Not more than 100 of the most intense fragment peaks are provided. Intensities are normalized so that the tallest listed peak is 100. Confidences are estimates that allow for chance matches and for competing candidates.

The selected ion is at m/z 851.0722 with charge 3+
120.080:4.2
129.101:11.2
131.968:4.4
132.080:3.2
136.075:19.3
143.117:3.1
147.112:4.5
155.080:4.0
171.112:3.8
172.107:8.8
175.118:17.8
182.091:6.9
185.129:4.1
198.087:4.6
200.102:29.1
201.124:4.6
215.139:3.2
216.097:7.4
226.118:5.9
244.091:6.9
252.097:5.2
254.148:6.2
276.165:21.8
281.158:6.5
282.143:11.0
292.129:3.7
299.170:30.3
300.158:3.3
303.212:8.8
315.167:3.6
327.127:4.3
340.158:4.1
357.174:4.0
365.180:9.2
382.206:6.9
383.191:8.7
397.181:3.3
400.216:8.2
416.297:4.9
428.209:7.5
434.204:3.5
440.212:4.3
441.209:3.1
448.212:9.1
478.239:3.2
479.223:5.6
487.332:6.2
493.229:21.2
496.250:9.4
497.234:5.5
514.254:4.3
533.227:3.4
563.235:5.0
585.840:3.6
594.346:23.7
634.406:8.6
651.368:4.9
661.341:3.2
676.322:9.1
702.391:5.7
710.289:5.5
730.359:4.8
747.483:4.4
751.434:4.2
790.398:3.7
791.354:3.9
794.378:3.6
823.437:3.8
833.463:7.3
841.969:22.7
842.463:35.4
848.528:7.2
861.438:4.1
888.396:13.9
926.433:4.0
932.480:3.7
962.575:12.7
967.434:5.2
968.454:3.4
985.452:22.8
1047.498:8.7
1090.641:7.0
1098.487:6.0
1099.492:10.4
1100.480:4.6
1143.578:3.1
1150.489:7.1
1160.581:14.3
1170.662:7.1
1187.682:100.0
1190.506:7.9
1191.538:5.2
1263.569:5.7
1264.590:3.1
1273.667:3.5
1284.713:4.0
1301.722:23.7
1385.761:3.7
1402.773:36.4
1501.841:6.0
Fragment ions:
  175.118 y1
  276.165 y2
  448.212 y4
  563.235 y5
  676.322 y6
  791.354 y7
  888.396 y8
  985.452 y9
  493.229 y9²⁺
  1099.492 y10
  171.112 b2
  216.097 y4-NH3²⁺
  967.434 y9-H2O
  1143.578 b11-H2O
  143.117 a2
  292.129 FSG internal
  340.158 QNP internal
  357.174 LNE internal
  120.080 imm F
  136.075 imm Y
Peptide call: LGLNENKFSGTYQNPPDLN(deam)GDTR [0.90]
Formula: C109H167N31O40; Calculated mass: 2550.1987 Da; Precursor error: -1.5 ppm; Explained intensity: 21%; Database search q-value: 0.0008

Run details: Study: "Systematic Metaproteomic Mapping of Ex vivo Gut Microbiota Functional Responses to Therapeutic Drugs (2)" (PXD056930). Recorded for this sample: organism: human gut metagenome; material: feces (ex vivo cultured gut microbiota). Protease: trypsin. The instrument in this experiment was Orbitrap Exploris 480; ions were fragmented by HCD.